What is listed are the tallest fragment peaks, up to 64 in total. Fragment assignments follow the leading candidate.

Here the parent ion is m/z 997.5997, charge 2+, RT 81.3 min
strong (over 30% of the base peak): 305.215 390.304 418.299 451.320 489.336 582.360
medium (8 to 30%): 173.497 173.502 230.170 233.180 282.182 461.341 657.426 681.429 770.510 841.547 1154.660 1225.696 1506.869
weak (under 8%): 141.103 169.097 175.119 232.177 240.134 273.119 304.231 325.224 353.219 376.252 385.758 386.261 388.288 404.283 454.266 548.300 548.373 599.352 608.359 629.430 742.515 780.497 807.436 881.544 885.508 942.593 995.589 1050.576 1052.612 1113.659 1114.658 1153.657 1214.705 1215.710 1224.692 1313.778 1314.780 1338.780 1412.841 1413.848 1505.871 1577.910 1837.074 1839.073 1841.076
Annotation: y1 at 451.320; y2 at 582.360; y3 at 681.429; y4 at 780.497; y5 at 881.544; y6 at 995.589; y7 at 1052.612; y8 at 1153.657; y9 at 1224.692; y12 at 1505.871; b1 at 418.299; b2 at 489.336; b4 at 657.426; b5 at 770.510; b6 at 841.547; b7 at 942.593; b9 at 1113.659; b10 at 1214.705; b11 at 1313.778; b12 at 1412.841; a1 at 390.304; a2 at 461.341; a4 at 629.430; a5 at 742.515; internal-AP-CO at 141.103; internal-AP at 169.097; internal-APA at 240.134; internal-TGN at 273.119; internal-PAL at 282.182; internal-APAL at 353.219; internal-PALAT at 454.266; intact tag at 305.215; b9 isotope at 1114.658; y8 isotope at 1154.660; b10 isotope at 1215.710; b11 isotope at 1314.780; b12 isotope at 1413.848
Candidate: (+304.21)-LAPALATGNTVVMK(+304.21) 99%
PTMs: a TMTpro tag on the N-terminus and a TMTpro tag on K14; Elemental formula: C77[13C]14H158N18[15N]4O24S; Calculated monoisotopic mass: 1993.1891 Da; Backbone bonds with an ion: 12 of 13; Taxon: Rattus norvegicus; Order taken from the database: P3-A4

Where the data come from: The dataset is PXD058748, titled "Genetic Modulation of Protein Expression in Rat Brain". Species of origin: Rattus norvegicus. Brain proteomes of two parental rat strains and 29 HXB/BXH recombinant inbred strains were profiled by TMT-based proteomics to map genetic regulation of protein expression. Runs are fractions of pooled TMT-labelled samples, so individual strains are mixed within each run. Sample details: material: whole brain. The protease here was trypsin. Tandem mass spectra were obtained on Orbitrap Fusion by means of HCD fragmentation.